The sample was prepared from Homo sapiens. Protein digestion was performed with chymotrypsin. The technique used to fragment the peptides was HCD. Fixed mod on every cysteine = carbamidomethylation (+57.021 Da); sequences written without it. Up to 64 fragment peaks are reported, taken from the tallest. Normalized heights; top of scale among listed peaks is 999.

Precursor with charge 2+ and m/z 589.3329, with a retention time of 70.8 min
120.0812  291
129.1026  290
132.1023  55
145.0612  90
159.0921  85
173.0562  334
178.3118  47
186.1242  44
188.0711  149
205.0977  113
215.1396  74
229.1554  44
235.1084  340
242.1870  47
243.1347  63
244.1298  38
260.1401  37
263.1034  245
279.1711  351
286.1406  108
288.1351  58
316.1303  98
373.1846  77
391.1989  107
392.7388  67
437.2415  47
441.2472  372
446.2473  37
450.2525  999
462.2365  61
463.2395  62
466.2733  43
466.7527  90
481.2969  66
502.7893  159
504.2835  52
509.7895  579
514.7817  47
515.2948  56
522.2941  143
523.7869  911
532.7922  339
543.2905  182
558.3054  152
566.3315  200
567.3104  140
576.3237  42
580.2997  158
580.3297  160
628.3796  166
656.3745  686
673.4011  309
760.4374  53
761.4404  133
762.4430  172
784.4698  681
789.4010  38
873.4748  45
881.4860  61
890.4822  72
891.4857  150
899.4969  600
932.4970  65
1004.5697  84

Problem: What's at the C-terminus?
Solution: Leucine or isoleucine (L/I).

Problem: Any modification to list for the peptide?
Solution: The answer is no.

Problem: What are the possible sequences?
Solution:
1. SERGLLKDFL - near certain, 99%

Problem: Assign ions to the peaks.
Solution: [(120.0812, "immonium F"), (132.1023, "y1"), (235.1084, "internal DF-CO"), (242.1870, "internal LK"), (244.1298, "internal KD"), (263.1034, "internal DF"), (279.1711, "y2"), (373.1846, "b3"), (391.1989, "internal KDF"), (392.7388, "b7^2"), (441.2472, "b8-H2O^2"), (450.2525, "b8^2"), (481.2969, "y8^2"), (504.2835, "y4-H2O"), (514.7817, "b9-H2O^2"), (515.2948, "a5"), (522.2941, "y4"), (523.7869, "b9^2"), (543.2905, "b5"), (580.3297, "p-H2O^2"), (628.3796, "a6"), (656.3745, "b6"), (784.4698, "b7"), (881.4860, "b8-H2O"), (899.4969, "b8")]

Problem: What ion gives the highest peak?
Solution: m/z 450.2525 represents b8^2, namely the first 8 residues (SERGLLKD), charge 2+.

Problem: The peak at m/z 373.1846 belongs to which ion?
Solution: For m/z 373.1846, the assignment is b3: the first 3 residues (SER), charge 1+.

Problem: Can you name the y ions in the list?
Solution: y1, y2, y4 and y8.

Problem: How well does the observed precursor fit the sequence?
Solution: The theoretical value, m/z 589.3324, yields a relative error of +0.8 ppm.